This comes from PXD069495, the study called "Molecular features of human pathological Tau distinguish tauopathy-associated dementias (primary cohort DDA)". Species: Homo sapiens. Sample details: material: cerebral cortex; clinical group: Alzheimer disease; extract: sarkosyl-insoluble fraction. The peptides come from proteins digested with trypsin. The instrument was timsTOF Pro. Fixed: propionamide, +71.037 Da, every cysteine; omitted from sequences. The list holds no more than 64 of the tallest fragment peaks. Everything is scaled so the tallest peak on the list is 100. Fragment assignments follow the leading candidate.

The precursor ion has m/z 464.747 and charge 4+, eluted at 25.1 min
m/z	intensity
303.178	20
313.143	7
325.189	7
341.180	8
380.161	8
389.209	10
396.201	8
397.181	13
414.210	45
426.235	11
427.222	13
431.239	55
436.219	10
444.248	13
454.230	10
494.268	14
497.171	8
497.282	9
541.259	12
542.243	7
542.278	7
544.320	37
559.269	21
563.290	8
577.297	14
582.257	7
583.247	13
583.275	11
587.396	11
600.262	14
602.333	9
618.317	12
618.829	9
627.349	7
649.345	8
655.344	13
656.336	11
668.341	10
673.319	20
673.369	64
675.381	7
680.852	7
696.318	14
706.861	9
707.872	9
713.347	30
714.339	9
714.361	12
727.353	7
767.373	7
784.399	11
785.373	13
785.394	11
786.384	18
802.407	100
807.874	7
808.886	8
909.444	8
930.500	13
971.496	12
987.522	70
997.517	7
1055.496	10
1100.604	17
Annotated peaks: y2 +QR (303.178) | y3 +Q (431.239) | y4 +I (544.320) | y5 +E (673.369) | y6 +E (802.407) | y7 +K (930.500) | y8 +G (987.522) | y8 2+ (494.268) | y9 +I (1100.604) | y11 2+ +NT[Dehydrated] (649.345) | y12 2+ +D (706.861) | y14 2+ +SD (807.874) | b4 (444.248) | b5 +D (559.269) | b6 +N (673.319) | y3-NH3 (414.210) | y5-H2O (655.344) | y5-NH3 (656.336) | y6-H2O (784.399) | y6-NH3 (785.373) | b4-H2O (426.235) | b4-NH3 (427.222) | b5-H2O (541.259) | b5-NH3 (542.243) | b9-NH3 (909.444)
Likeliest peptide: KLSDDNT[Dehydrated]IGKEEIQQR [0.90]
Calculated mass: 1854.9436 Da
Matched intensity: 61%
Bonds covered: 12 of 15
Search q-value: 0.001
Protein's organism: Homo sapiens
Observed mass: 1854.959 Da